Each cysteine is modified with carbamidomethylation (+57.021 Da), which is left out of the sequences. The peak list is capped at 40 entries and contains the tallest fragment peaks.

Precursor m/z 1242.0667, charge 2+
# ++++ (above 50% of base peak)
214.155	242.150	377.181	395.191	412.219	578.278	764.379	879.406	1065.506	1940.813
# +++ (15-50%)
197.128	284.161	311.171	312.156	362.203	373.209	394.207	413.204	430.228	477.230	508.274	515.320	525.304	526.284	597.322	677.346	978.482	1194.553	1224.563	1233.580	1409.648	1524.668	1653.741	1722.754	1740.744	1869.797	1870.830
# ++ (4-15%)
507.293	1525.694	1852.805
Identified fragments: 362.203 (y_3 +SQK), 477.230 (y_4 +D), 578.278 (y_5 +T), 677.346 (y_6 +V), 764.379 (y_7 +S), 879.406 (y_8 +D), 978.482 (y_9 +V), 1065.506 (y_10 +S), 1194.553 (y_11 +E), 1409.648 (y_13 +SQ), 1524.668 (y_14 +D), 1740.744 (y_16 +SE), 1869.797 (y_17 +E), 1940.813 (y_18 +A), 242.150 (b_2 +QI), 430.228 (b_4 +ST), 311.171 (b_3-H2O), 312.156 (b_3-NH3), 412.219 (b_4-H2O), 413.204 (b_4-NH3), 525.304 (b_5-H2O), 526.284 (b_5-NH3), 597.322 (b_6-NH3), 214.155 (a_2), 373.209 (int. STIA)
Interpretation: QISTIAESEDSQESVDSVTDSQK (almost certain)
Modifications: none
Molecular formula: C99H163N27O47
Theoretical neutral mass: 2482.1195 Da
Mass error: -0.2 ppm
Intensity explained: 73%
Backbone bonds with an ion: 16 of 22
Species: Homo sapiens

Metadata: Derived from Homo sapiens. The sample: clinical group: histologically normal; time: adult; material: monocytes; extract: basic reversed-phase peptide fractionation; method: basic reversed-phase fractionation, LTQ Orbitrap Elite; fraction: 11. Fragmentation used: HCD.